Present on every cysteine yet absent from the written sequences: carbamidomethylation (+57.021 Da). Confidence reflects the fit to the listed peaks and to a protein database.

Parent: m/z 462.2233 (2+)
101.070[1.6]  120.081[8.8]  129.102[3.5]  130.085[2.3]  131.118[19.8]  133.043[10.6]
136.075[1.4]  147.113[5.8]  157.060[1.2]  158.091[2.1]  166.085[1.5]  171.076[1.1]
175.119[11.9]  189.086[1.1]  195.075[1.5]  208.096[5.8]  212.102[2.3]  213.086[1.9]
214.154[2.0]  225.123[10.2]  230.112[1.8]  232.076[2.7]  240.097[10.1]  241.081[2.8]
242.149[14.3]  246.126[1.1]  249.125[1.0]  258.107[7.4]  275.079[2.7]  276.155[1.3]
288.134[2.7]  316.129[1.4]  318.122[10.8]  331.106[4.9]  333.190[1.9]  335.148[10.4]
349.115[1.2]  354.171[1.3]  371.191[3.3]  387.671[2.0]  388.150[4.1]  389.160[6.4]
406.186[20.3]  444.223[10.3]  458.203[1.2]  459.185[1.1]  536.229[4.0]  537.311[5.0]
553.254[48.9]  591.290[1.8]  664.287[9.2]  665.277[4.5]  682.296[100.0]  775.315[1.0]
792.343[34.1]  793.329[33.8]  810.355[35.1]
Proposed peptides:
- IQEFACR [fairly high, 85%]
- LQEFACR [very low, 10%]
Mass alone cannot separate the I and L versions.
Molecular formula: C39H62N12O12S
Monoisotopic mass: 922.4331 Da
Intensity explained: 80%
Cleavages seen: 6 of 6
Precursor neutral mass: 922.432 Da
Residues the ladder does not order: none
Peak annotations, assuming the first:
mz,ion
101.070,Imm-Q
120.081,Imm-F
133.043,Imm-C(cam)
158.091,y1-NH3
175.119,y1
214.154,a2
225.123,b2-NH3
230.112,int QE-CO
232.076,int AC
240.097,int QE-H2O
242.149,b2
258.107,int QE
318.122,y2-NH3
335.148,y2
371.191,b3
389.160,y3-NH3
406.186,y3
536.229,y4-NH3
553.254,y4
664.287,y5-H2O
682.296,y5
792.343,y6-H2O
793.329,y6-NH3
810.355,y6

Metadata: The sample: material: cells. Protein digestion was performed with trypsin. Recorded on Orbitrap Fusion Lumos.